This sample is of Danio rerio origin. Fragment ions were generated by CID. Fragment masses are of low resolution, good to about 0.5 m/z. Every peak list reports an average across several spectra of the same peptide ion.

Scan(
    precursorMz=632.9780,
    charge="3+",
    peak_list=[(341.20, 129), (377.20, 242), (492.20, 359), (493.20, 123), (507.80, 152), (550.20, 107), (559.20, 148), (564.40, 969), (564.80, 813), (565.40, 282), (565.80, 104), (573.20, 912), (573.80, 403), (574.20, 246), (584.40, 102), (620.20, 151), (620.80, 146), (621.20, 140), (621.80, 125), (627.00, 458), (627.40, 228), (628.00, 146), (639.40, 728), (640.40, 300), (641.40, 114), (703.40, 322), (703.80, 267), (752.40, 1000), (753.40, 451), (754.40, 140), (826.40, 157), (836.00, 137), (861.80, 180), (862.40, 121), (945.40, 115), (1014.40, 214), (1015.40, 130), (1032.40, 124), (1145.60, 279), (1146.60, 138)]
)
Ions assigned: y3 377.20; y4 492.20; y5 639.40; y6 752.40; y9^2+ 550.20; b3 341.20; b5 584.40; b8 945.40; b9 1032.40; b10 1145.60; b10^2+ 573.20; b12^2+ 703.40; b15^2+ 861.80; b9-18^2+ 507.80; b10-18^2+ 564.40; b11-18^2+ 620.80; b14^2+ or y14-18^2+ 826.40; precursor-18^3+ 627.00; y4 13C 493.20; y5 13C 640.40; y6 13C 753.40; b10 13C 1146.60
Leading candidate: NLINEDVM[+15.9949]SLLFDMAR (confidence 99%)
Elemental formula: C81H133N21O27S2
Calculated monoisotopic mass: 1895.9121 Da
Intensity explained: 66%
Bonds covered: 10 of 15
Stretches of unproven order: N1-I3, N4-E5, D6-V7, M14-A15